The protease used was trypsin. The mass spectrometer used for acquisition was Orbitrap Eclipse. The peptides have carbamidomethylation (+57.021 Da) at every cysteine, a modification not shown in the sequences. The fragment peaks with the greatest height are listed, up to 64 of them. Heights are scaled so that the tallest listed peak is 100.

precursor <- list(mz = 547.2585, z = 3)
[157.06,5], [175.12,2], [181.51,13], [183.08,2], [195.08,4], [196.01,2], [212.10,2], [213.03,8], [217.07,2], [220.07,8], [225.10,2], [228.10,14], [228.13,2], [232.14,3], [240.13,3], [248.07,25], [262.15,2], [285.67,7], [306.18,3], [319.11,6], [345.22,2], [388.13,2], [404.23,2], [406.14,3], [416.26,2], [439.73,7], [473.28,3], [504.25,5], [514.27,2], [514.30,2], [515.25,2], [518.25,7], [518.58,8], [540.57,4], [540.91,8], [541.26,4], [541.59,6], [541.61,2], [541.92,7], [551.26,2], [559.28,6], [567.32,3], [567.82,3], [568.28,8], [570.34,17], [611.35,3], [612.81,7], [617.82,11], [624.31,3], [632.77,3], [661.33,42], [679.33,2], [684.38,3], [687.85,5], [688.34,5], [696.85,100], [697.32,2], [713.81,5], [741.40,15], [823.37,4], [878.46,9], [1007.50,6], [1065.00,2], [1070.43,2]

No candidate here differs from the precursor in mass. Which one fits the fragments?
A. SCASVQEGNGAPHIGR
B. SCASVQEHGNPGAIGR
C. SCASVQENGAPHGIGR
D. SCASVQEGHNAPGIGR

B; SCASVQEHGNPGAIGR.

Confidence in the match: 99%
Assigned peaks: 175.12 [y1+]; 212.10 [internal-NP]; 220.07 [a2+]; 228.13 [internal-VQ]; 232.14 [y2+]; 248.07 [b2+]; 285.67 [y6++]; 319.11 [b3+]; 345.22 [y3+]; 388.13 [b4-H2O+]; 406.14 [b4+]; 416.26 [y4+]; 439.73 [y9++]; 473.28 [y5+]; 504.25 [y10++]; 518.25 [y15+++]; 518.58 [y15+++ isotope]; 541.26 [precursor-H2O+++]; 541.59 [precursor-NH3+++]; 541.92 [precursor-NH3+++ isotope]; 559.28 [y11-H2O++]; 568.28 [y11++]; 570.34 [y6+]; 617.82 [y12++]; 661.33 [y13++]; 684.38 [y7+]; 687.85 [y14-H2O++]; 688.34 [y14-NH3++]; 696.85 [y14++]; 741.40 [y8+]; 878.46 [y9+]; 1007.50 [y10+]; 1070.43 [b10+]